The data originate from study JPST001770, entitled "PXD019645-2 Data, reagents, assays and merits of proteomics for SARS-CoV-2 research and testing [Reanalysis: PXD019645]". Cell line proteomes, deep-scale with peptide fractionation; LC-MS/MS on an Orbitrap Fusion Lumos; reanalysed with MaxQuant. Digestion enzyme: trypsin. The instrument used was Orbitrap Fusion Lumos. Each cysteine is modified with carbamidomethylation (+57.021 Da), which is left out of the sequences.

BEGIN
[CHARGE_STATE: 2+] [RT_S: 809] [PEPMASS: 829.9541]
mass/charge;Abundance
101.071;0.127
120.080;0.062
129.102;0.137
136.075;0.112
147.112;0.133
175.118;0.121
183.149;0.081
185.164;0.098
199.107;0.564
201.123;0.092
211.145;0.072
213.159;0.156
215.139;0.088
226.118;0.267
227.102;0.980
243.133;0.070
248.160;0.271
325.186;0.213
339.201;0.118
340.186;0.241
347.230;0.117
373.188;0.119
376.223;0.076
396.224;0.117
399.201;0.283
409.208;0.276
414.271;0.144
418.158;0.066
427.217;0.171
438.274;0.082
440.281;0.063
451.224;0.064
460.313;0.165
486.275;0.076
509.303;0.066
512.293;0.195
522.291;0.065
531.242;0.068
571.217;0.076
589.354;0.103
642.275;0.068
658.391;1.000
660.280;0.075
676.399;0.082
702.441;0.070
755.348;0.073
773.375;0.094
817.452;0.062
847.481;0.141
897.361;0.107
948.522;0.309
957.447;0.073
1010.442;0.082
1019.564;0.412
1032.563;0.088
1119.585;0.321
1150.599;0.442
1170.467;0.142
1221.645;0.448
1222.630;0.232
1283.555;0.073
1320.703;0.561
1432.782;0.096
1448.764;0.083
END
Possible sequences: {"LPQVAMATGQVLFQR": "99%"}
PTMs: none | Elemental formula: C74H123N21O20S | Calculated mass: 1657.8974 Da | Matched intensity: 31% | Bonds covered: 8 of 14 | Stretches of unproven order: L1-P2, G9-Q14
Fragment ions: y12 at 1320.703, y11 at 1221.645, y10 at 1150.599, y9 at 1019.564, y8 at 948.522, int(PQV) at 325.186, y7 at 847.481, Imm-Q at 101.071, y1 at 175.118, int(VAMA) at 373.188, b3 at 339.201, int(PQVA) at 396.224, y13 at 1448.764, b4 at 438.274, a2 at 183.149, b2 at 211.145, b5 at 509.303, Imm-F at 120.080